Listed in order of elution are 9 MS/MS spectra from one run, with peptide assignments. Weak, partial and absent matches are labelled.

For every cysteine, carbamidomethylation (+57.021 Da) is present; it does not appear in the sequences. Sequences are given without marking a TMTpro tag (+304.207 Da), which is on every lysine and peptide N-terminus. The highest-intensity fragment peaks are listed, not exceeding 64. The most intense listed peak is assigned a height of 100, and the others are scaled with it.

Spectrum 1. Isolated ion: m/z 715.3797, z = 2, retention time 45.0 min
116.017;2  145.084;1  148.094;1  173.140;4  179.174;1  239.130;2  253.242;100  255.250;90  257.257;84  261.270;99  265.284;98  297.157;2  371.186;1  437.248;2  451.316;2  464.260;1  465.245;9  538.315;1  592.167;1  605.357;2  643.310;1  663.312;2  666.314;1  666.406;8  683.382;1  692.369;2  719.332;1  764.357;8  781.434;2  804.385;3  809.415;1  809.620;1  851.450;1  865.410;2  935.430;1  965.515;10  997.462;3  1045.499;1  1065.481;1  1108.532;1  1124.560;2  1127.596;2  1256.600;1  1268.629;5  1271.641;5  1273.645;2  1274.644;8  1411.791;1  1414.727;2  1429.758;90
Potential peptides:
1. CPSDTNK: 75%
2. something else: 25%
Measured neutral mass: 1428.745 Da
Assigned peaks: y1 +K at 451.316 | y3 +TN at 666.406 | y4 +D at 781.434 | y6 +PS at 965.515 | b1 +C at 465.245 | b4 +PSD at 764.357 | b5 +T at 865.410 | y5-NH3 at 851.450 | a1 at 437.248 | p at 1429.758

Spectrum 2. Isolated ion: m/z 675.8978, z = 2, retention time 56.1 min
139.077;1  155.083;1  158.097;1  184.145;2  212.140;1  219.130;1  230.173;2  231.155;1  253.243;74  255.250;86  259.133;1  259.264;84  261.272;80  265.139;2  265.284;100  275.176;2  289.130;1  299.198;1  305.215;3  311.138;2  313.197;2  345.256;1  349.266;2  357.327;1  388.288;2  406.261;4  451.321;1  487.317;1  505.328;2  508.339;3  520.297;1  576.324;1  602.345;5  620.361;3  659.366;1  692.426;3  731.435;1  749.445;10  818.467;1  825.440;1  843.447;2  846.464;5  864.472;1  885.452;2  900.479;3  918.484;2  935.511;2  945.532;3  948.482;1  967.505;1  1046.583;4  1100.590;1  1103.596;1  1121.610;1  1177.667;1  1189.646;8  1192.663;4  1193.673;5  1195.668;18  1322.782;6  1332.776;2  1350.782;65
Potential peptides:
1. TVD[-18.0106]GPSGK: 40%
2. something else: 60%
Measured neutral mass: 1349.781 Da
Assigned peaks: y1 +K at 451.321 | y2 +G at 508.339 | y4 +PS at 692.426 | y5 +G at 749.445 | y6 +D[-18.0106] at 846.464 | y7 +V at 945.532 | b1 +T at 406.261 | b2 +V at 505.328 | b3 +D[-18.0106] at 602.345 | b4 +G at 659.366 | b6 +PS at 843.447 | b7 +G at 900.479 | y5-H2O at 731.435 | b2-H2O at 487.317 | b6-H2O at 825.440 | p at 1350.782 | whole tag at 305.215

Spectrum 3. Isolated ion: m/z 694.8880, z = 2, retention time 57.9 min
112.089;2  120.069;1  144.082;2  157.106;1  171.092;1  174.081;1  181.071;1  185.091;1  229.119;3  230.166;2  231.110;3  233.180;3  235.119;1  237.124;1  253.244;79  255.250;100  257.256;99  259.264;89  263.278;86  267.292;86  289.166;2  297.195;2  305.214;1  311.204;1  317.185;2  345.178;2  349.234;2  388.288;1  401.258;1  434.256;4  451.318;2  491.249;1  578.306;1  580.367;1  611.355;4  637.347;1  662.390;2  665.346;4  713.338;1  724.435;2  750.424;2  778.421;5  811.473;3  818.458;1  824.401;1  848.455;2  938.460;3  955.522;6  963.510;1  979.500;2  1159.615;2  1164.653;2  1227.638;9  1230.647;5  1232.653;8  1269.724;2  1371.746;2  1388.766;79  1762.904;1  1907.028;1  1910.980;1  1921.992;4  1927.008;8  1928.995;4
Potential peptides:
1. ESGSICK: 40%
2. something else: 60%
Measured neutral mass: 1387.761 Da
Assigned peaks: y1 +K at 451.318 | y2 +C at 611.355 | y3 +I at 724.435 | y4 +S at 811.473 | y6 +SG at 955.522 | b1 +E at 434.256 | b3 +SG at 578.306 | b4 +S at 665.346 | b5 +I at 778.421 | b6 +C at 938.460 | a4 at 637.347 | p at 1388.766 | whole tag at 305.214

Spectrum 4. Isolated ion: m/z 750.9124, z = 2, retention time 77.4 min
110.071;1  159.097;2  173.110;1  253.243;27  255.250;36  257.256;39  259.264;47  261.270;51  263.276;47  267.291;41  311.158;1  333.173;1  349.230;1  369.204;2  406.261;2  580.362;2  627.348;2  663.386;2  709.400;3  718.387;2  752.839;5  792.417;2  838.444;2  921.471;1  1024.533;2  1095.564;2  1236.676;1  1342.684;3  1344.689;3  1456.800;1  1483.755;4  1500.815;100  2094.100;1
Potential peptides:
1. TAWEEEK: 75%
2. something else: 25%
Measured neutral mass: 1499.810 Da
Assigned peaks: y2 +EK at 580.362 | y3 +E at 709.400 | y4 +E at 838.444 | y5 +W at 1024.533 | y6 +A at 1095.564 | b1 +T at 406.261 | b3 +AW at 663.386 | b4 +E at 792.417 | b5 +E at 921.471 | p at 1500.815

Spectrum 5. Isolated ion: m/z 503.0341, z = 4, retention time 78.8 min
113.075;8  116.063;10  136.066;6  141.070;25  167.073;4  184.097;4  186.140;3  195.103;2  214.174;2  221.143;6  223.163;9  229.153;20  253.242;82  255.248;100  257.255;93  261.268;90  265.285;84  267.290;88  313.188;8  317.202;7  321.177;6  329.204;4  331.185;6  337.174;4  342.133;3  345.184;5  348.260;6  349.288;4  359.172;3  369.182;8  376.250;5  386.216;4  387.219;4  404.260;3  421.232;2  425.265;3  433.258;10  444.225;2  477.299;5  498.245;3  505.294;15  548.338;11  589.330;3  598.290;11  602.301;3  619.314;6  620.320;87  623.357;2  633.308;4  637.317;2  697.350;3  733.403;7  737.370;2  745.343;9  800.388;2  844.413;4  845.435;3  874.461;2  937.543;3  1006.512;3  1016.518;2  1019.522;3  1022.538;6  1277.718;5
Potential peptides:
1. AEDIVGTARPDEK: 50%
2. something else: 50%
Measured neutral mass: 2008.107 Da
Assigned peaks: y8^2 at 589.330 | b1 +A at 376.250 | b2 +E at 505.294 | b3 +D at 620.320 | b4 +I at 733.403 | a1 at 348.260 | a2 at 477.299

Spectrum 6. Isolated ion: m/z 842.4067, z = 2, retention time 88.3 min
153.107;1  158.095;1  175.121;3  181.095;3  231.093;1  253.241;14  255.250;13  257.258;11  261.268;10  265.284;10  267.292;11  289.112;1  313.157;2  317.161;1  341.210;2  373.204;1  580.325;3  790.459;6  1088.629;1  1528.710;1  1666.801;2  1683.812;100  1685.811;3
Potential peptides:
1. CLNICVGESGDR: 60%
2. something else: 40%
Measured neutral mass: 1682.799 Da
Assigned peaks: y1 +R at 175.121 | y1-NH3 at 158.095 | p at 1683.812

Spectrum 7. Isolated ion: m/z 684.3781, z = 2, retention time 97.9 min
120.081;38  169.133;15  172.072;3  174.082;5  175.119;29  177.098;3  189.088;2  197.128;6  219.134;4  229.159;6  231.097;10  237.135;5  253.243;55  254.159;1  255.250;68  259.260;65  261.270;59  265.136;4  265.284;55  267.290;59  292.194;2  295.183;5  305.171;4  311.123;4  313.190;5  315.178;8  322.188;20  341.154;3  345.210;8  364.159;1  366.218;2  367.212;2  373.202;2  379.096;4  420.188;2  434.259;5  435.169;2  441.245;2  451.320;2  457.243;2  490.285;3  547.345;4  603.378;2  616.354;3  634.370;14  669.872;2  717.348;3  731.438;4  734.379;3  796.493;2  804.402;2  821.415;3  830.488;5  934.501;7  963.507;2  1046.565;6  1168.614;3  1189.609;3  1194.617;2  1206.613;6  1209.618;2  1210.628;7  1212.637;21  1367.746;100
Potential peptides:
1. ELSPVTDFR: 99%
Molecular formula: C55[13C]7H99N13[15N]2O19; Theoretical neutral mass: 1366.7417 Da; Measured neutral mass: 1366.742 Da
Assigned peaks: y1 +R at 175.119 | y2 +F at 322.188 | y6 at 734.379 | y7 +S at 821.415 | y8 +L at 934.501 | b1 +E at 434.259 | b2 +L at 547.345 | b3 +S at 634.370 | b4 +P at 731.438 | b5 +V at 830.488 | b7 +TD at 1046.565 | y3-NH3 at 420.188 | y6-NH3 at 717.348 | y7-NH3 at 804.402 | b3-H2O at 616.354 | p at 1367.746 | Imm-F at 120.081

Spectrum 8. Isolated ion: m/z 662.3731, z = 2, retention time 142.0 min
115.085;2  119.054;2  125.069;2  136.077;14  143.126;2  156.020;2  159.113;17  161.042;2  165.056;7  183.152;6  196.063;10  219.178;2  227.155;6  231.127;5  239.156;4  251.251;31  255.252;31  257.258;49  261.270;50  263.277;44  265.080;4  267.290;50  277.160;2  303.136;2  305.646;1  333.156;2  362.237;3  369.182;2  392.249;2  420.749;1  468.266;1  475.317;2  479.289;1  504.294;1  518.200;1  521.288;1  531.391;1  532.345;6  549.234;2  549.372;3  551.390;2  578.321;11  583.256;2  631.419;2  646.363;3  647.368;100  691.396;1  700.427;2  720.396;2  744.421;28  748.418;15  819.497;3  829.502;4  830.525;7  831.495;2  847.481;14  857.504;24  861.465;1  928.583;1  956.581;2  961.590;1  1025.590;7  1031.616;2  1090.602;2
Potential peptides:
1. GIGDPLVSVY: 98%
Molecular formula: C55[13C]7H99N11[15N]2O18; Theoretical neutral mass: 1322.7407 Da; Measured neutral mass: 1322.732 Da
Assigned peaks: b1 +G at 362.237 | b2 +I at 475.317 | b3 +G at 532.345 | b4 +D at 647.368 | b5 +P at 744.421 | b6 +L at 857.504 | b7 +V at 956.581 | b8-H2O at 1025.590 | a7 at 928.583 | Imm-Y at 136.077

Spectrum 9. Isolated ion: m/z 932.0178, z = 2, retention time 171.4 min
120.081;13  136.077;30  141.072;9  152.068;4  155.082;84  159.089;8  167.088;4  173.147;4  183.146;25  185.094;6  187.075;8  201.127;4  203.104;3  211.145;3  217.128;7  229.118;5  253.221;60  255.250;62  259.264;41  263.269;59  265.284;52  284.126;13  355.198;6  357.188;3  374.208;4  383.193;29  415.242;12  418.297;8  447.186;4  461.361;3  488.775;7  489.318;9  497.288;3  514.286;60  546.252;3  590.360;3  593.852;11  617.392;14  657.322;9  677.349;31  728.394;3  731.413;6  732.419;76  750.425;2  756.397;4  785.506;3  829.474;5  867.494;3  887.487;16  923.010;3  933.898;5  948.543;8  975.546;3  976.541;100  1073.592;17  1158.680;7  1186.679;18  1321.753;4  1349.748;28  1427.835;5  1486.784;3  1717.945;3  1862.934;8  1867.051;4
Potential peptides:
1. LAQDPFPLYPGEVL: 99%
Molecular formula: C83[13C]7H136N16[15N]2O24; Theoretical neutral mass: 1862.0150 Da; Measured neutral mass: 1862.021 Da
Assigned peaks: y5 at 514.286 | y6 +Y at 677.349 | y8 +PL at 887.487 | b1 +L at 418.297 | b3 +AQ at 617.392 | b4 +D at 732.419 | b5 +P at 829.474 | b6 +F at 976.541 | b7 +P at 1073.592 | b8 +L at 1186.679 | b9 +Y at 1349.748 | b11-NH3 at 1486.784 | a6 at 948.543 | a8 at 1158.680 | a9 at 1321.753 | p-H2O^2 at 923.010 | PGE internal at 284.126 | PLY internal at 374.208 | PGEV internal at 383.193 | YPGE internal at 447.186 | PLYPGE internal at 657.322 | Imm-F at 120.081 | Imm-Y at 136.077

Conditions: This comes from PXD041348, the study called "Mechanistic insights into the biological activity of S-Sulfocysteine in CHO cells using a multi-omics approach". Source species: Cricetulus griseus. The study examines how S-sulfocysteine, a cysteine derivative used in feeds, is taken up and metabolized by antibody-producing CHO-K1 GS cells during a fed-batch process. Cells fed cysteine or S-sulfocysteine were sampled over culture days for metabolomics and TMT-based proteomics. These runs are high-pH fractions of one TMT-multiplexed day-10 proteome sample. Recorded for this sample: run type: fraction series; strain: CHO-K1 GS; material: cells; extract: tryptic peptides, high pH reversed-phase fraction; fraction: fraction 2. Enzyme: trypsin. Which instrument? timsTOF Pro.